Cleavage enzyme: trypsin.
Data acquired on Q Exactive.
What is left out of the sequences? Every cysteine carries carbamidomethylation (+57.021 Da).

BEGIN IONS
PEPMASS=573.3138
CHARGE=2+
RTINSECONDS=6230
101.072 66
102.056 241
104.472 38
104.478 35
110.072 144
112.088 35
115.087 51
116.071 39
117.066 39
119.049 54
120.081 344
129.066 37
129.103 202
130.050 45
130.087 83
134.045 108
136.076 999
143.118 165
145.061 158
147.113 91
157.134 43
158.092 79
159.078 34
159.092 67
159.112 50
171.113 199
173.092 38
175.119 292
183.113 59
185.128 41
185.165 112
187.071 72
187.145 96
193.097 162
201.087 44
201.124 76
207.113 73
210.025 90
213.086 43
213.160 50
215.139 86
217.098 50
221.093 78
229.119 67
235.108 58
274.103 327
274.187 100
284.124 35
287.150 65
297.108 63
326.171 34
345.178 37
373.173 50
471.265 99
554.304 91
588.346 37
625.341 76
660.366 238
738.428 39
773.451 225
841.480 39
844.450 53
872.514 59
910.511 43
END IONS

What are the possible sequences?
SGEVISAEVVR, confident, 99%

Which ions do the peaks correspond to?
102.056 -> imm. E; 112.088 -> imm. R-NH3; 117.066 -> a2; 145.061 -> b2; 158.092 -> y1-NH3; 175.119 -> y1; 274.103 -> b3; 274.187 -> y2; 345.178 -> a4; 373.173 -> b4; 660.366 -> y6; 773.451 -> y7; 872.514 -> y8

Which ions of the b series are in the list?
b2, b3 and b4.

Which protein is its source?
30S ribosomal protein S1 (rpsA, A0ABR4RBB5), residues 30 to 40.

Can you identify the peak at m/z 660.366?
Peak at m/z 660.366, assigned y6: the last 6 residues (SAEVVR), charge 1+.

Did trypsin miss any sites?
Zero.